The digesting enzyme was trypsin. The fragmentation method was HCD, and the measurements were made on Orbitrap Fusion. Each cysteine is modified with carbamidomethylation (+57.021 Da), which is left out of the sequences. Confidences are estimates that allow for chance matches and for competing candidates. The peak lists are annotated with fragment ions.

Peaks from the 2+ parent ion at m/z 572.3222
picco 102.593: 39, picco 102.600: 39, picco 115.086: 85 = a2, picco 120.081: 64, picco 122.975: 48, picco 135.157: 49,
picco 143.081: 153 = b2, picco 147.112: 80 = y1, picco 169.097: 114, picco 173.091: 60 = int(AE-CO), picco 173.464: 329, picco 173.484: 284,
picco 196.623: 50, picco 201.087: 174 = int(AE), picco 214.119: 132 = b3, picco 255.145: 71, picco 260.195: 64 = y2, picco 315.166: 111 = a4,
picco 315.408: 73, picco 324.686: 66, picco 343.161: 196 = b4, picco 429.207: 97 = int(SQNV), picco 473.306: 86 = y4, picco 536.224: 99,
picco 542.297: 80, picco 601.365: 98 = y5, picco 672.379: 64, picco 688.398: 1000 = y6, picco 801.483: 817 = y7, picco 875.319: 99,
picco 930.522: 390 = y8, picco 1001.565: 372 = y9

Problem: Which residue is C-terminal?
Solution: Residue: lysine (K).

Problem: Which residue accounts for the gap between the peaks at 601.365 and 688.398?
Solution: The gap is 87.033, which matches serine (S), residue mass 87.032.

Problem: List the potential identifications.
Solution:
#1 AAAEISQNVLK (prob. 0.99)

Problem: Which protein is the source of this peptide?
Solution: Curved DNA-binding protein Cdb4 (cdb4, B6JVH1), residues 29 to 39.

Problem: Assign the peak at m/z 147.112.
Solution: m/z 147.112 is identified as y1, representing the last residue (K), charge 1+.

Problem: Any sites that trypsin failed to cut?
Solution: No.